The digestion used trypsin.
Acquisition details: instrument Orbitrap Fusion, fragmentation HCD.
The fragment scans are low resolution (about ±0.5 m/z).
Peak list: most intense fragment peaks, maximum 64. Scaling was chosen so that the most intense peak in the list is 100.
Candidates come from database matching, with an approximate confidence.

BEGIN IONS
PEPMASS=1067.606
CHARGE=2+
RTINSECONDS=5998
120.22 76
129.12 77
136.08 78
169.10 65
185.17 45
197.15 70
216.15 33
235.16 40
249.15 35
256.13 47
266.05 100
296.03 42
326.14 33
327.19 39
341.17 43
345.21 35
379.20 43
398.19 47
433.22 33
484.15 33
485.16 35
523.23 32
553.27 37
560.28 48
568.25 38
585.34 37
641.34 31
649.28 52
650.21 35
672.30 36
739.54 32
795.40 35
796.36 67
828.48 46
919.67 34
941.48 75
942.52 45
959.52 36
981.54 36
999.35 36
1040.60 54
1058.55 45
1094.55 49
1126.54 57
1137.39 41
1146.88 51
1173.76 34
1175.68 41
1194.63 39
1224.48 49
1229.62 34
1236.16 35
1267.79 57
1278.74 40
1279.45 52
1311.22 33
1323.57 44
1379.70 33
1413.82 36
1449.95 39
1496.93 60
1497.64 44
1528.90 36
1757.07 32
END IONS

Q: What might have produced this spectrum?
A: HQIVENFLLVLGVSPEIAR, probability 0.99

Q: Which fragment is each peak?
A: 120.22 = F immonium, 266.05 = b2, 341.17 = y3-H2O, 379.20 = b3, 585.34 = y5, 672.30 = y6, 828.48 = y8, 941.48 = y9, 942.52 = y9 isotope, 981.54 = b8, 1040.60 = y10, 1058.55 = prec-H2O(2+), 1094.55 = b9, 1413.82 = y13

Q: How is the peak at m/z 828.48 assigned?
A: Peak at m/z 828.48, assigned y8: the last 8 residues (GVSPEIAR), charge 1+.